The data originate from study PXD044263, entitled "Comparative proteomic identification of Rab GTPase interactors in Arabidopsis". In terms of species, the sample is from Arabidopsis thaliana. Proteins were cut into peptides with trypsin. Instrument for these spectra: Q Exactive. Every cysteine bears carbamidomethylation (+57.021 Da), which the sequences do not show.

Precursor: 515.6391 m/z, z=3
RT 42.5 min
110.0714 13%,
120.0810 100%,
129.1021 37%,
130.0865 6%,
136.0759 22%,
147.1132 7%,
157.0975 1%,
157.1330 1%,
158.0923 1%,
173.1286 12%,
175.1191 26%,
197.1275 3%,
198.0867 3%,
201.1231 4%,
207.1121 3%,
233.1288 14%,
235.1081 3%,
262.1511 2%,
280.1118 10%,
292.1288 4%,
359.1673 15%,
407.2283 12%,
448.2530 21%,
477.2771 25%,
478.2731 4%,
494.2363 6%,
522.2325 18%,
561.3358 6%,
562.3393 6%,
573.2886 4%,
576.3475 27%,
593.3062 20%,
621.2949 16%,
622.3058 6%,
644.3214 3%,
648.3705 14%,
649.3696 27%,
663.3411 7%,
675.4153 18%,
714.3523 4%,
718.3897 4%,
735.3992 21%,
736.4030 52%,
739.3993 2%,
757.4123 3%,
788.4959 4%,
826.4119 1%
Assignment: ALKEDSLLVVSSKR
Confidence: 90%
Chemical formula: C67H121N19O22 | Bond coverage: 6 of 13 | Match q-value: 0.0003 | Organism: Arabidopsis thaliana | Observed mass: 1543.895 Da
Identified fragments: 157.1330 [a2], 158.0923 [y1-17], 175.1191 [y1], 477.2771 [y4], 576.3475 [y5], 644.3214 [b6], 675.4153 [y6], 739.3993 [b7-18], 757.4123 [b7], 788.4959 [y7]